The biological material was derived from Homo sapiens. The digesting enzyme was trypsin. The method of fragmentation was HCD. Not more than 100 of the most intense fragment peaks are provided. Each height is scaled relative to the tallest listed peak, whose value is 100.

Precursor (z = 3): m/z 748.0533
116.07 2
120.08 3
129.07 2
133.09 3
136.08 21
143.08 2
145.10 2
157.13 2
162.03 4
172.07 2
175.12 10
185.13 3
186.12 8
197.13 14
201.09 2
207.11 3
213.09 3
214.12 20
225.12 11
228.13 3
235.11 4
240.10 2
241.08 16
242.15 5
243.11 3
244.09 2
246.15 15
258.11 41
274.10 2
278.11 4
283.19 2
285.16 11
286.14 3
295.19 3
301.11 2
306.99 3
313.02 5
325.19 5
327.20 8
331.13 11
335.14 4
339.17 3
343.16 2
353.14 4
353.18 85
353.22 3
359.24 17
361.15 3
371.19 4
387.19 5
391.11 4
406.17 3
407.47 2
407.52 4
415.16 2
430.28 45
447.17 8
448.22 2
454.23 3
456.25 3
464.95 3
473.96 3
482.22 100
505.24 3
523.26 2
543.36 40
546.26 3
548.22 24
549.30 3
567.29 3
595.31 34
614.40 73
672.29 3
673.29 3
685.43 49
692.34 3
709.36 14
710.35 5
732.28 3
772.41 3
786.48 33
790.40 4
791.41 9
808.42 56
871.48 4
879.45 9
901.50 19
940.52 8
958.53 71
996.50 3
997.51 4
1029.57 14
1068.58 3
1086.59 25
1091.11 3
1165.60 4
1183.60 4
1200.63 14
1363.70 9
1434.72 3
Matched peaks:
- 129.07: internal GA
- 136.08: Imm-Y
- 143.08: internal AA
- 157.13: internal AL-28
- 172.07: internal NG
- 175.12: y1
- 185.13: internal AL
- 186.12: internal NV-28
- 197.13: a2
- 207.11: b2-18
- 214.12: internal NV
- 225.12: b2
- 228.13: internal LN
- 235.11: internal AY
- 240.10: internal QE-18
- 242.15: internal LQ
- 243.11: internal NGA
- 244.09: internal AGD
- 246.15: y2
- 258.11: internal QE
- 274.10: internal GDT
- 278.11: internal YN
- 285.16: internal NVA
- 301.11: internal GAGD
- 325.19: a3
- 327.20: internal LNV
- 335.14: internal YNG
- 353.18: b3
- 359.24: y3
- 371.19: internal LQE
- 406.17: internal AYNG
- 430.28: y4
- 454.23: a4
- 456.25: internal ELNV
- 482.22: b4
- 543.36: y5
- 595.31: b5
- 614.40: y6
- 685.43: y7
- 786.48: y8
- 808.42: b7
- 879.45: b8
- 901.50: y9
- 940.52: y10-18
- 958.53: y10
- 1029.57: y11
- 1068.58: y12-18
- 1086.59: y12
- 1183.60: y13-17
- 1200.63: y13
- 1363.70: y14
- 1434.72: y15
Top hit: [Gln->pyro-Glu]-QLQELNVAYNGAGDTAALALAR
How sure: 0.99
Mods: cyclisation to pyroglutamate on the N-terminus | Formula: C97H156N28O33 | Calculated monoisotopic mass: 2241.1390 Da | Precursor error: -0.4 ppm | Intensity explained: 82% | From protein: NLR family member X1 (NLRX1, Q86UT6) | Residues: 836-857 | Neutral mass: 2241.138 Da | Order taken from the database: Q1-L2, N6-V7